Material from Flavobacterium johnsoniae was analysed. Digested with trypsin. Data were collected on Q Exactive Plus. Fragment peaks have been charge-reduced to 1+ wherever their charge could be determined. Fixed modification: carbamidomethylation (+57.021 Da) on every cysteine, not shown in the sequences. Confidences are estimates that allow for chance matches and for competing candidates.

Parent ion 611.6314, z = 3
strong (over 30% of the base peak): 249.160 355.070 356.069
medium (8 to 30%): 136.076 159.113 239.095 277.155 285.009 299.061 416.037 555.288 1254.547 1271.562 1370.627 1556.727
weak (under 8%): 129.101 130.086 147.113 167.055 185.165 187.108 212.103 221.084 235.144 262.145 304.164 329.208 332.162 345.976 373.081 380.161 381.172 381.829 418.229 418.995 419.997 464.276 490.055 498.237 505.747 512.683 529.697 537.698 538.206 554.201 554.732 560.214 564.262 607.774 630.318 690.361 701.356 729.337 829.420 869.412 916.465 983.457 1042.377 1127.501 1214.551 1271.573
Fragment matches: 147.11 [y1]; 418.23 [y4]; 555.29 [y5]; 869.41 [y8]; 983.46 [y9]; 1127.50 [y11]; 564.26 [y11++]; 1214.55 [y12]; 607.77 [y12++]; 1271.56 [y13]; 1370.63 [y14]; 729.34 [y15++]; 1556.73 [y16]; 277.16 [b2]; 129.10 [y1-H2O]; 130.09 [y1-NH3]; 1254.55 [y13-NH3]; 249.16 [a2]; 136.08 [imm. Y]
Leading candidate: IYVSVGSGSNNAEHGVDK
ID confidence: very high, 99%
Other candidates: none close
Chemical formula: C77H121N23O29
Explained intensity: 36%
Backbone bonds with an ion: 11 of 17
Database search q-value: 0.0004
Source protein: Glucose/arabinose dehydrogenase, beta-propeller fold (SAMN05444388_103413, A0A1M5LC69)
Protein's organism: Flavobacterium johnsoniae
Measured neutral mass: 1831.872 Da
Residues whose order the peaks leave open: I1-Y2, G8-S9, N11-E13, G15-D17